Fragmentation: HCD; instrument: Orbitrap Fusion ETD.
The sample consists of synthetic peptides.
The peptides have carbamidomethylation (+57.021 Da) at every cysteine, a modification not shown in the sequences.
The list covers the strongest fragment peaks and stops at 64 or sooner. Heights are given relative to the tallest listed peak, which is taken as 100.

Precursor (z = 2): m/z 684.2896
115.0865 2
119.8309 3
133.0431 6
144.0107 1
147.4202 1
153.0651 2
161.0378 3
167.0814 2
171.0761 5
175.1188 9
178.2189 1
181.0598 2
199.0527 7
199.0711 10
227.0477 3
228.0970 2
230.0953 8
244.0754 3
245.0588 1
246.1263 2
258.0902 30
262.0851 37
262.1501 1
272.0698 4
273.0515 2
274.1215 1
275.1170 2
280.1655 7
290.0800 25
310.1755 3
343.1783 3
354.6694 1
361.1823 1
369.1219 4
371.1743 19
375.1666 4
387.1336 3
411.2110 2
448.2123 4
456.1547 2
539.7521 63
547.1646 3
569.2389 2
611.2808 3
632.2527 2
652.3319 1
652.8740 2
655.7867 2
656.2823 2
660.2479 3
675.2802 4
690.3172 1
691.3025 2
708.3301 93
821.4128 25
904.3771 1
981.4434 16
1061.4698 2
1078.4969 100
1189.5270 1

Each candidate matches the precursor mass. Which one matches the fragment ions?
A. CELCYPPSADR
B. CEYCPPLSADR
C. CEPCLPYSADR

C, which is CEPCLPYSADR. Matched fragment ions of the b and y series: 6 for A, 6 for B and 15 for C.

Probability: 99%
Ions assigned:
ion	m/z
y9	1078.4969
y6	708.3301
y9++	539.7521
a2	262.0851
internal-PC	258.0902
y7	821.4128
b2	290.0800
internal-PCL	371.1743
y8	981.4434
y1	175.1188
internal-PC-CO	230.0953
a1	133.0431
y4	448.2123
prec-H2O++	675.2802
b3-H2O	369.1219
b2-H2O	272.0698
b3	387.1336
y5	611.2808
b4	547.1646
b5	660.2479
a5	632.2527
internal-CL-CO	246.1263
y6-NH3	691.3025
y9-NH3	1061.4698
y7++	411.2110
y3	361.1823
y6++	354.6694
internal-CL	274.1215
y6-H2O	690.3172
y10-H2O	1189.5270